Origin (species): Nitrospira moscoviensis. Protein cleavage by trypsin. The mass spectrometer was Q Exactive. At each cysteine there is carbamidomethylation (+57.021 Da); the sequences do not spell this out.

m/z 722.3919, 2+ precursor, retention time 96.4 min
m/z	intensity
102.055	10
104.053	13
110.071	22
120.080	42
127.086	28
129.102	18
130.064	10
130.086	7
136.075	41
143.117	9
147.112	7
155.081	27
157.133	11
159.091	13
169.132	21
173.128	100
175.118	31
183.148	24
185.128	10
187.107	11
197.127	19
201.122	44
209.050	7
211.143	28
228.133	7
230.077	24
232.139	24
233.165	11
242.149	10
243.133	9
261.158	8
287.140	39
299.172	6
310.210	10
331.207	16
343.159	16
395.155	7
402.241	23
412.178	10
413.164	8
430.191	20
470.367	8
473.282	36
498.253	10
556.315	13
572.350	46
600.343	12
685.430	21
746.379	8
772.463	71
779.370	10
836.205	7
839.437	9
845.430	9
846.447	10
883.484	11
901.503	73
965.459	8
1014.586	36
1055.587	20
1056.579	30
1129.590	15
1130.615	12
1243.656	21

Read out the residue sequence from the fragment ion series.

The precursor has m/z 722.3919 and charge 2+, which gives a neutral mass of 1442.769 Da.

y series, read from the C-terminus, beginning at water plus a proton (19.018):
y1 175.118: +156.100 = R
y2 232.139: +57.021 = G
y3 331.207: +99.068 = V
y4 402.241: +71.034 = A
y5 473.282: +71.041 = A
y6 572.350: +99.068 = V
y7 685.430: +113.080 = L/I
y8 772.463: +87.033 = S
y9 901.503: +129.040 = E
y10 1014.586: +113.083 = L/I
y12 1243.656: +229.070 = a gap (could be D + N, in either order)
Between the last y ion and the whole peptide (MH+): 200.12 = a gap (could be L/I + S, or T + V, in either order)

Series: b; read from: N-terminus; start: a proton (1.007):
b2 201.122: +200.115 = a gap (could be L/I + S, or T + V, in either order)
b4 430.191: +229.069 = a gap (could be D + N, in either order)

Reading, N- to C-terminus: [200.115][229.069]LESLVAAVGR (unresolved stretches are given as masses). Each L may be isoleucine.

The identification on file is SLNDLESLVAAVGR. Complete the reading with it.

SL accounts for the 200.115 gap (calc. 200.116).
ND accounts for the 229.069 gap (calc. 229.070).
Total: 1442.773 Da calculated, 1442.769 Da from the precursor.

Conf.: 99%
Ions assigned:
175.118  y1
232.139  y2
331.207  y3
402.241  y4
473.282  y5
572.350  y6
685.430  y7
772.463  y8
901.503  y9
1014.586  y10
1243.656  y12
201.122  b2
430.191  b4
412.178  b4-H2O
413.164  b4-NH3
173.128  a2
228.133  LN internal
230.077  ND internal
242.149  VAA internal
243.133  LE internal
299.172  AAVG internal
343.159  LND internal
102.055  immonium E